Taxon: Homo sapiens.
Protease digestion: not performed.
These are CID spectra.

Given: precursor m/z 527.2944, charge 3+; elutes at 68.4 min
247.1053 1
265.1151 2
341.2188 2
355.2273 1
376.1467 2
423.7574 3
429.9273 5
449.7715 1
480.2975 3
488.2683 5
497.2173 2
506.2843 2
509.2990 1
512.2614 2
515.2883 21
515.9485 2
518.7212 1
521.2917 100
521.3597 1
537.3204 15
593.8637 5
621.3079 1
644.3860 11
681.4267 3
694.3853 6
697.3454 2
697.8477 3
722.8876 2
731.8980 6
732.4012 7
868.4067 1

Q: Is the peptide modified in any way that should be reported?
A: Negative.

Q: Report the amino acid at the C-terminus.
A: Valine [V].

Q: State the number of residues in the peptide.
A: 13 amino acid residues.

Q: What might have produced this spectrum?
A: EYTINIHKRIHGV, 0.99

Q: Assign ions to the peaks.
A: a2 at 265.1151, int(INI) at 341.2188, y6^2+ at 355.2273, b3-18 at 376.1467, y7^2+ at 423.7574, y11^3+ at 429.9273, y8^2+ at 480.2975, prec-18^3+ at 521.2917, y9^2+ at 537.3204, y10^2+ at 593.8637, y11^2+ at 644.3860, b11-18^2+ at 694.3853, b12-18^2+ at 722.8876, b12^2+ at 731.8980, b12^2+ isotope at 732.4012